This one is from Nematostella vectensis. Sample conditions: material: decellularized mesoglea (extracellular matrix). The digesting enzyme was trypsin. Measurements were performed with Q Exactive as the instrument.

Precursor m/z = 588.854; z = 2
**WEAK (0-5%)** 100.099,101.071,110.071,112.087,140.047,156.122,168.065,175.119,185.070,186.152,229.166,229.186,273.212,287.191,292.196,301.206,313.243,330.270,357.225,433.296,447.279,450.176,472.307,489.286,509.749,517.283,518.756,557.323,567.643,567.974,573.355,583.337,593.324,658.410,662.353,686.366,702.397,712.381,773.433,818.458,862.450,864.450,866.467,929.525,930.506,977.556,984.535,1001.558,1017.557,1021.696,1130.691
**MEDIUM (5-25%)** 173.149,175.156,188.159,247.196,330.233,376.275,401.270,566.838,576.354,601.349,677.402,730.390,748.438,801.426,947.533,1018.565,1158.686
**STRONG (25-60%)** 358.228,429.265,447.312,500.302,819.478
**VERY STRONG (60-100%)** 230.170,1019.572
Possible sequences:
  (tmt)-AQATEAK(tmt) - 0.50
  (tmt)-AQTAEAK(tmt) - 0.25
  none of these - 0.25
The peaks leave doubt about the order of one residue pair.
Annotated peaks (best match):
imm(Q): 101.071
cleaved tag: 230.170
a1: 273.212
b1: 301.206
y1: 376.275
a2: 401.270
b2: 429.265
y2: 447.312
a3: 472.307
b3: 500.302
a4: 573.355
y3: 576.354
b4-H2O: 583.337
b4: 601.349
y4: 677.402
a5: 702.397
b5-H2O: 712.381
b5: 730.390
y5: 748.438
a6: 773.433
b6: 801.426